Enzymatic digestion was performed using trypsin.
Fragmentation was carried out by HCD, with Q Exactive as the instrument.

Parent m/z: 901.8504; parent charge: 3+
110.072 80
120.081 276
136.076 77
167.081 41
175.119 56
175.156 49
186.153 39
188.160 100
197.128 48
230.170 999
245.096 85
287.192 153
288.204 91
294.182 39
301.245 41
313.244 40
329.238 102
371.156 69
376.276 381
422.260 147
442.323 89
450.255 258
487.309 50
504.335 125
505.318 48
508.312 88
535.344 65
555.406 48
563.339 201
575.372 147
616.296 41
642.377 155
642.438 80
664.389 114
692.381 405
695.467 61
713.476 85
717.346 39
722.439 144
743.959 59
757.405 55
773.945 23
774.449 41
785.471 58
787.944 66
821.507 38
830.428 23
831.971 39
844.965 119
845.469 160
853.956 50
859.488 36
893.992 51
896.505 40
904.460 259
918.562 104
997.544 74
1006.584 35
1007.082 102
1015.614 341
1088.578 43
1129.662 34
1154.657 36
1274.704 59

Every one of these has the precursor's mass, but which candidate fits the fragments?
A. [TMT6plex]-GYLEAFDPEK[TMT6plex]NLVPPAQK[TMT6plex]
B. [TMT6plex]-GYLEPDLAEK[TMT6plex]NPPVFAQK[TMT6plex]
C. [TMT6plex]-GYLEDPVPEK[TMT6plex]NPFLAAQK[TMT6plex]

The answer is [TMT6plex]-GYLEPDLAEK[TMT6plex]NPPVFAQK[TMT6plex], option B.

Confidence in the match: 99%
Ions assigned: F immonium = 120.081, Y immonium = 136.076, internal PV = 197.128, intact tag = 230.170, b1 = 287.192, internal PPV = 294.182, y1 = 376.276, a2 = 422.260, b2 = 450.255, y2-NH3 = 487.309, y2 = 504.335, y7 2+ = 508.312, a3 = 535.344, b3 = 563.339, y3 = 575.372, a4 = 664.389, b4 = 692.381, y4 = 722.439, y9 2+ = 743.959, b10 2+ = 787.944, y5 = 821.507, b11 2+ = 844.965, b11 2+ isotope = 845.469, b6 = 904.460, y6 = 918.562, y14 2+ = 1006.584, y7 = 1015.614, b8 = 1088.578, y8 = 1129.662